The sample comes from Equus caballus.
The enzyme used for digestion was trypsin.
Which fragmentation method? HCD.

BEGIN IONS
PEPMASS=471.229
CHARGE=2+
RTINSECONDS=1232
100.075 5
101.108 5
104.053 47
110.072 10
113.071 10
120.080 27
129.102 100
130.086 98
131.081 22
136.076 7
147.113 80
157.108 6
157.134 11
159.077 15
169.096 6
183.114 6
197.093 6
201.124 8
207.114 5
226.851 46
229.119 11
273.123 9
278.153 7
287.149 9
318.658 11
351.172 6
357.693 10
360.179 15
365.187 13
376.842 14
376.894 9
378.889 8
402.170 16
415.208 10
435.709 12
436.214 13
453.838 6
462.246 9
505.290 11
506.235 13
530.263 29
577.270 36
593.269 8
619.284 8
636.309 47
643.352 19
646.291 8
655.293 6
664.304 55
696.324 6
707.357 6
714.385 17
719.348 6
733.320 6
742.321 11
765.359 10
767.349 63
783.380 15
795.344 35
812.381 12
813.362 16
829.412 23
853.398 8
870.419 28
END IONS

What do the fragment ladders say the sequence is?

Precursor m/z = 471.229, charge = 2+, neutral mass = 940.443 Da.

We read the y series from the C-terminus, starting from water plus a proton (19.018):
y1 147.113: +128.095 = K
y2 278.153: +131.040 = M
y3 365.187: +87.034 = S
y5 636.309: +271.122 = a gap that fits D + R (order open)
y6 783.380: +147.071 = F
y7 870.419: +87.039 = S
From the final y ion to the full peptide (MH+): 71.03 = A

b ions, from the N-terminus, starting at a proton (1.007):
b2 159.077: +158.070 = a gap that fits A + S, or G + T (order open)
b4 462.246: +303.169 = a gap that fits F + R (order open)
b5 577.270: +115.024 = D
b6 664.304: +87.034 = S
b7 795.344: +131.040 = M
From: last b ion; to: whole peptide (MH+ - H2O); difference: 128.10 = K

Joining the ladders at b 462.246 and y 636.309: 156.10 = R

So the match is ASFRDSMK, and its mass works out to 940.444 Da.

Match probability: 0.99
Peak identities: imm. K 101.108, imm. M 104.053, imm. F 120.080, y1-H2O 129.102, y1-NH3 130.086, a2 131.081, y1 147.113, b2 159.077, y2 278.153, y5++ 318.658, y3 365.187, y7++ 435.709, y7++ M+1 436.214, b4 462.246, internal SFRD 506.235, b5 577.270, y5-NH3 619.284, y5 636.309, b6-H2O 646.291, b6 664.304, y6-H2O 765.359, a7 767.349, y6 783.380, b7 795.344, y7-NH3 853.398, y7 870.419